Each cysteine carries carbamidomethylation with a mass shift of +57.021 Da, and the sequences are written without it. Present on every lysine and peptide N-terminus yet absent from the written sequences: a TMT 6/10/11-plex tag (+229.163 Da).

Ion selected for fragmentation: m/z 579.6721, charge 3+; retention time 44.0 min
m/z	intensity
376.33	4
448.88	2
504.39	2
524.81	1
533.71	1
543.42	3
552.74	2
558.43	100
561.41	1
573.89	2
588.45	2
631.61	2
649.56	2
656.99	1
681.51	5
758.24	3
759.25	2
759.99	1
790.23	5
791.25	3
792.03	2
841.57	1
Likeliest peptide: QQLLESPAHQK (confidence 0.90)
Molecular formula: C71[13C]8H131N19[15N]2O22 | Calculated mass: 1735.9987 Da | Matched intensity: 4% | Bond coverage: 1 of 10 | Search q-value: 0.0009 | Observed mass: 1735.994 Da
What each peak is:
376.33	4	y1+
448.88	2	?
504.39	2	?
524.81	1	?
533.71	1	?
543.42	3	?
552.74	2	?
558.43	100	?
561.41	1	?
573.89	2	parent-H2O+++
588.45	2	?
631.61	2	?
649.56	2	?
656.99	1	?
681.51	5	?
758.24	3	?
759.25	2	?
759.99	1	?
790.23	5	?
791.25	3	?
792.03	2	?
841.57	1	?

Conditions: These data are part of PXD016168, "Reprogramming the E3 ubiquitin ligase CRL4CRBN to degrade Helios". The sample under study is from Homo sapiens. Conditions of this sample: run type: fraction series; strain: Jurkat; material: cells; health: T-cell acute lymphoblastic leukemia cell line; time: 4 hours; tmt channels: vehicle (DMSO) x3, ALV1 1 µM, ALV2 1 µM; fraction: 13. The digestion used trypsin. Spectra were acquired by CID fragmentation; the instrument was Orbitrap Fusion Lumos. Expect fragment mass errors of up to 0.5 m/z.